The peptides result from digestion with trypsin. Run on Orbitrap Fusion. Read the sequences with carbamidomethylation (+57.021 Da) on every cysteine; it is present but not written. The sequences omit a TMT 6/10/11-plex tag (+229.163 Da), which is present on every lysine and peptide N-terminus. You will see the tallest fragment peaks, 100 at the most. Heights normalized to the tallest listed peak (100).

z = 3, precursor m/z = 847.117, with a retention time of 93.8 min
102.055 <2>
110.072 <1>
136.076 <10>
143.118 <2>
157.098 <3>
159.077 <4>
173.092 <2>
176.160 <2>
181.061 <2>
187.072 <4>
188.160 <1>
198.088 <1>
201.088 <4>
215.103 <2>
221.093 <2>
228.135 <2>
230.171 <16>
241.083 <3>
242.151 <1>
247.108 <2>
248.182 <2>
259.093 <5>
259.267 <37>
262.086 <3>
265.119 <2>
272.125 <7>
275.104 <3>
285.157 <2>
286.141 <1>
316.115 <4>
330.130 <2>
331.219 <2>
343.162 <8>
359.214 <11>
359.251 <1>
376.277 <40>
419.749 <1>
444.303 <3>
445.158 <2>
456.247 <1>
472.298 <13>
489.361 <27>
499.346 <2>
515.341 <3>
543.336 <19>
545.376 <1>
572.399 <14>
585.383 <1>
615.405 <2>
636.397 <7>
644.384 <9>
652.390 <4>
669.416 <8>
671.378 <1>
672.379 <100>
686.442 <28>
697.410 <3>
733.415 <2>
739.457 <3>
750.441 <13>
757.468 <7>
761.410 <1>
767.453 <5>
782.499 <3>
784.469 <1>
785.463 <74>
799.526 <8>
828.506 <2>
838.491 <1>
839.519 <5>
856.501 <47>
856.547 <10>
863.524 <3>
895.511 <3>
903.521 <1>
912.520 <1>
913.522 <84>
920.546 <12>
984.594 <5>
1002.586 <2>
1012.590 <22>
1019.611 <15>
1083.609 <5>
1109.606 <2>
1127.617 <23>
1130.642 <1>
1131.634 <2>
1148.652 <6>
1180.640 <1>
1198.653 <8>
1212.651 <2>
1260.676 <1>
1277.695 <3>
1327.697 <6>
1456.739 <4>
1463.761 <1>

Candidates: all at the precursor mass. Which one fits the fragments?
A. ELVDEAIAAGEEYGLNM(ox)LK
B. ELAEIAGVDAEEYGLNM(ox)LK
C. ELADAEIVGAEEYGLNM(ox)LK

B fits best.

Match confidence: 0.99
Assignments:
immonium E: 102.055
immonium Y: 136.076
GV internal: 157.098
DA-CO internal: 159.077
AE-CO internal: 173.092
DA internal: 187.072
AE internal: 201.088
VD internal: 215.103
YG internal: 221.093
LN internal: 228.135
whole tag: 230.171
EE-H2O internal: 241.083
IAG internal: 242.151
EE internal: 259.093
NM(ox) internal: 262.086
GVD internal: 272.125
GLN internal: 285.157
VDA internal: 286.141
DAE internal: 316.115
AEE internal: 330.130
a1: 331.219
AGVD internal: 343.162
b1: 359.214
y1-NH3: 359.251
y1: 376.277
a2: 444.303
DAEE internal: 445.158
b2: 472.298
y2: 489.361
a3: 515.341
b3: 543.336
y3-CH4SO: 572.399
y3: 636.397
a4: 644.384
b4: 672.379
y4-CH4SO: 686.442
y4-NH3: 733.415
y4: 750.441
a5: 757.468
b5-H2O: 767.453
b5: 785.463
y5-CH4SO: 799.526
a6: 828.506
b6-H2O: 838.491
b6: 856.501
y6-CH4SO: 856.547
y5: 863.524
b7-H2O: 895.511
y6-NH3: 903.521
b7: 913.522
y6: 920.546
a8: 984.594
b8: 1012.590
y7-CH4SO: 1019.611
y7: 1083.609
b9-H2O: 1109.606
b9: 1127.617
y8-CH4SO: 1148.652
b10-H2O: 1180.640
b10: 1198.653
y8: 1212.651
y9-CH4SO: 1277.695
b11: 1327.697
b12: 1456.739
y11-CH4SO: 1463.761